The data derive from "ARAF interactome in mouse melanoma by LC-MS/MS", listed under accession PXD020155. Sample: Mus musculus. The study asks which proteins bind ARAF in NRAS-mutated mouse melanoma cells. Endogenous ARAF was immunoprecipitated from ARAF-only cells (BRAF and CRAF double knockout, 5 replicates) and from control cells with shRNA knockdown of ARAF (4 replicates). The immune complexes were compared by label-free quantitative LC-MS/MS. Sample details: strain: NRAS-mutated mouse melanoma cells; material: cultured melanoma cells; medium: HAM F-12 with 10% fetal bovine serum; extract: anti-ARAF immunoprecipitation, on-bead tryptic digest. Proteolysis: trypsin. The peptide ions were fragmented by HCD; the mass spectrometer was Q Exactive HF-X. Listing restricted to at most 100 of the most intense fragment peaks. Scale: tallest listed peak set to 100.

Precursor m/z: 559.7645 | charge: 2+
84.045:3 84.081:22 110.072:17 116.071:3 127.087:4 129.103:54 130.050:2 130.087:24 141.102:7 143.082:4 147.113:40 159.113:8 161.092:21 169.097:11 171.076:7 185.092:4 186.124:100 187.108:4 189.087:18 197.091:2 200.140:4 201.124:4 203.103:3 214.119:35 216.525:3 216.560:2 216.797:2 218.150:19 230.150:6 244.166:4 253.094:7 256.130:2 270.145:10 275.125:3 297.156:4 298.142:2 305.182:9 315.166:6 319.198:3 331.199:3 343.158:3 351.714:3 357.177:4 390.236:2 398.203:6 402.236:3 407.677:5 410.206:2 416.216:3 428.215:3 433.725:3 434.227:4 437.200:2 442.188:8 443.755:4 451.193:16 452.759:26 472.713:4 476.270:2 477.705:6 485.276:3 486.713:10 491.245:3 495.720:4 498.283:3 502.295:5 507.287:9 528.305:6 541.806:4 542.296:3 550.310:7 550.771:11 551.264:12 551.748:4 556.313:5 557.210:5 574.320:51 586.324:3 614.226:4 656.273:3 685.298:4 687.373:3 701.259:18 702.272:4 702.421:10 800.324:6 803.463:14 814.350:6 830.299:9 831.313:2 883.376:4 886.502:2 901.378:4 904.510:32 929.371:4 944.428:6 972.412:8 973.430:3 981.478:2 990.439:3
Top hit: HDRFEESAK [high]
Modified residues: none
Theoretical neutral mass: 1117.5152 Da
Backbone bonds with an ion: 6 of 8
Source protein: Calcineurin-binding protein cabin-1 (Cabin1, G3X8Q1)
Measured neutral mass: 1117.514 Da
Order not fixed by the main ion series: R3-E5
Ion assignments: 84.045 = E-H2O immonium, 84.081 = K-NH3 immonium, 110.072 = H immonium, 129.103 = y1-H2O, 130.087 = y1-NH3, 147.113 = y1, 200.140 = y2-H2O, 201.124 = y2-NH3, 218.150 = y2, 253.094 = b2, 305.182 = y3, 343.158 = b5++, 407.677 = b6++, 416.216 = y4-H2O, 433.725 = y7++, 434.227 = y4, 442.188 = b7-H2O++, 451.193 = b7++, 477.705 = b8-H2O++, 486.713 = b8++, 491.245 = y8++, 685.298 = b5, 814.350 = b6, 883.376 = b7-H2O, 901.378 = b7, 944.428 = a8, 972.412 = b8, 981.478 = y8